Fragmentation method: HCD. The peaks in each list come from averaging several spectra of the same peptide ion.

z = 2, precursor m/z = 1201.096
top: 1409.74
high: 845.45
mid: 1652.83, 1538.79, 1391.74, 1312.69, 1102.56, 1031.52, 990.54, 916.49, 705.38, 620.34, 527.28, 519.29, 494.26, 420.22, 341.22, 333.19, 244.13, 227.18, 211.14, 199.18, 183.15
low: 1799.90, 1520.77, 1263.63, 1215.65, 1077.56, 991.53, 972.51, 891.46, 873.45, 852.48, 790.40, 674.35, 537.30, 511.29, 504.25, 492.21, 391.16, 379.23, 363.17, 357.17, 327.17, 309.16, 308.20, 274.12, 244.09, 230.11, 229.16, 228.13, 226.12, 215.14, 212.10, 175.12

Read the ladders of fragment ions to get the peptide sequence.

Precursor: m/z 1201.096; charge: 2+; neutral mass: 2400.177 Da.

Reading the y ions from the C-terminus, with water plus a proton (19.018) as the start:
y2 333.19: +314.17 = a gap (could be K + W, in either order)
y3 420.22: +87.03 = S
y4 519.29: +99.07 = V
y5 620.34: +101.05 = T
y7 845.45: +225.11 = a gap (could be P + Q, in either order)
y8 916.49: +71.04 = A
y9 1031.52: +115.03 = D
y10 1102.56: +71.04 = A
y12 1312.69: +210.13 = a gap (could be L/I + P, in either order)
y13 1409.74: +97.05 = P
y14 1538.79: +129.05 = E
y15 1652.83: +114.04 = N
y16 1799.90: +147.07 = F
Delta mass, final y ion to intact peptide (MH+): 601.28 = an open gap

b series read N-terminus first; origin at a proton (1.007):
b2 227.18: +226.17 = a mass that would fit L/I + L/I
b3 341.22: +114.04 = N

b 341.22 plus y 1799.90 differs from the neutral mass plus two protons by 261.07 = a gap (could be M(+15.99) + N, in either order)

Reading, N- to C-terminus: (226.17 Da)N(261.07 Da)FNEP(210.13 Da)ADA(225.11 Da)TVS(314.17 Da) (unresolved stretches are given as masses).

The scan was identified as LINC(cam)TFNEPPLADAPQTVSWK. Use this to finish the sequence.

The gap of 226.17 is LI, calculated 226.168.
The gap of 261.07 is C(cam)T, calculated 261.078.
The gap of 210.13 is PL, calculated 210.137.
The gap of 225.11 is PQ, calculated 225.111.
The gap of 314.17 is WK, calculated 314.174.
Total: 2400.178 Da calculated, 2400.177 Da from the precursor.

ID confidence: confident
Peak annotations: internal PL-CO = 183.15, a2 = 199.18, internal PL = 211.14, internal QT-H2O = 212.10, internal PQ = 226.12, b2 = 227.18, internal IN = 228.13, internal QT = 230.11, internal NE = 244.09, internal SW = 274.12, internal PPL = 308.20, internal PQT-H2O = 309.16, internal PQT = 327.17, y2 = 333.19, b3 = 341.22, internal TFN = 363.17, internal PPLA = 379.23, internal FNE = 391.16, y3 = 420.22, internal TFNE = 492.21, internal PPLAD = 494.26, y4 = 519.29, y5 = 620.34, y13²⁺ = 705.38, y7 = 845.45, y8 = 916.49, y9 = 1031.52, y10 = 1102.56, y12 = 1312.69, y13-H2O = 1391.74, y13 = 1409.74, y14-H2O = 1520.77, y14 = 1538.79, y15 = 1652.83, y16 = 1799.90